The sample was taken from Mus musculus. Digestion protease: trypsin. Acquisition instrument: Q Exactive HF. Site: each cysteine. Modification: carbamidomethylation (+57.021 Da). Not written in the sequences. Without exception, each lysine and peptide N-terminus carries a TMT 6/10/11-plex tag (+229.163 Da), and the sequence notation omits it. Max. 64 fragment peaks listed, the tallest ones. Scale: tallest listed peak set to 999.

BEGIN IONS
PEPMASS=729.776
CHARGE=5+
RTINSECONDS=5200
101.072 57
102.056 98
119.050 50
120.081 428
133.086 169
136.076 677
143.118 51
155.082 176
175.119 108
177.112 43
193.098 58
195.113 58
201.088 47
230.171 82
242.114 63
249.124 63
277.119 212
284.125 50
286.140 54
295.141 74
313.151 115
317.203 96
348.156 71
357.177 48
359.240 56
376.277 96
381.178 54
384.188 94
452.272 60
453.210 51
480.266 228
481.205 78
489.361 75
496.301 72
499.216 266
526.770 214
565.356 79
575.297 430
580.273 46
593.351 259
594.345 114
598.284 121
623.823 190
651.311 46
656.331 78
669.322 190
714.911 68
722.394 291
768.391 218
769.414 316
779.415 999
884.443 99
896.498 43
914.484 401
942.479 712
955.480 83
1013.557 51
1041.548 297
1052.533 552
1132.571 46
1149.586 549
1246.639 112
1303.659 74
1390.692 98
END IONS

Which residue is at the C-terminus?
Arginine (R).

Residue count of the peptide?
It contains 32 residues.

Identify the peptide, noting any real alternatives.
SYIEGYVPSQADVAVFEAVSGPPPADLCHALR (99%)

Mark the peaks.
mz,ion
101.072,imm Q
102.056,imm E
120.081,imm F
136.076,imm Y
155.082,internal GP
175.119,y1
195.113,internal PP
201.088,internal EA
230.171,whole tag
242.114,internal SGP
249.124,internal FE-CO
277.119,internal FE
284.125,internal PAD
286.140,internal ADV
295.141,internal PSQ-H2O
313.151,internal PSQ
317.203,b1
348.156,internal FEA
357.177,internal ADVA
359.240,y3
381.178,internal PPAD
384.188,internal PSQA
452.272,a2
480.266,b2
496.301,y4
499.216,internal PSQAD
526.770,y9²⁺
565.356,a3
575.297,y10²⁺
593.351,b3
598.284,internal PSQADV
623.823,y11²⁺
656.331,y5
722.394,b4
769.414,y6
779.415,b5
884.443,y7
914.484,a6
942.479,b6
955.480,y8
1013.557,a7
1041.548,b7
1052.533,y9
1149.586,y10
1246.639,y11
1303.659,y12
1390.692,y13

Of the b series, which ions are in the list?
b1, b2, b3, b4, b5, b6 and b7.

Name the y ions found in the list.
y1, y3, y4, y5, y6, y7, y8, y9, y10, y11, y12 and y13.

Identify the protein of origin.
Elongation factor 1-beta (Eef1b, O70251), residues 23 to 54.